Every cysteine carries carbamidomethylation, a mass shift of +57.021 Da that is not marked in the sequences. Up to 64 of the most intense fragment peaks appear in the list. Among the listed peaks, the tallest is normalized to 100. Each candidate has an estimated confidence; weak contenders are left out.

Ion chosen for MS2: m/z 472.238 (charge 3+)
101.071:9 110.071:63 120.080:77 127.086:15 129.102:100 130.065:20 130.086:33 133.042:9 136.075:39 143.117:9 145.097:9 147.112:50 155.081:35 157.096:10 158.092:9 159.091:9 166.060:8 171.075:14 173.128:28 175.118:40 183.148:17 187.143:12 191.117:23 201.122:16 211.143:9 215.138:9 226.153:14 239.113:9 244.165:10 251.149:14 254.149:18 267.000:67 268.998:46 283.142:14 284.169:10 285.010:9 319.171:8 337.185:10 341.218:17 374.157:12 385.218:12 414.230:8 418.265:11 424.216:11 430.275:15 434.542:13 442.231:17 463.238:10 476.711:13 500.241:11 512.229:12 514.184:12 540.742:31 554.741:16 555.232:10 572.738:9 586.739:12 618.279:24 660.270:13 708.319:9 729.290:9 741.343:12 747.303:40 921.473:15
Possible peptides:
1. LPGVTSISCDTHK - very strong, 99%
Elemental formula: C59H99N17O21S | Calculated mass: 1413.6922 Da | Bond coverage: 8 of 12 | From protein: sphinganine-1-phosphate aldolase (DASC09_036950, A0AAV5QN70) | Observed mass: 1413.692 Da | Stretches of unproven order: G3-I7
Fragment assignments: 110.071: imm(H); 129.102: y1-H2O; 130.086: y1-NH3; 133.042: imm(C(cam)); 147.112: y1; 183.148: a2; 211.143: b2; 254.149: internal PGV; 284.169: y2; 374.157: y6²⁺; 385.218: y3; 434.542: y12³⁺; 500.241: y4; 660.270: y5; 729.290: y6-H2O; 747.303: y6

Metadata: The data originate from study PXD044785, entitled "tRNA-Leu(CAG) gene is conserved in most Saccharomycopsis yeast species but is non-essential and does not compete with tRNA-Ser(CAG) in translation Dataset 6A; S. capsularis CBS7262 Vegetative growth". organism=Saccharomycopsis capsularis. Sample details: strain: CBS7262; material: cells; time: vegetative growth, 3 days; medium: YPD agar. The proteins had been digested by trypsin. Spectra were acquired by HCD fragmentation; the instrument was Q Exactive.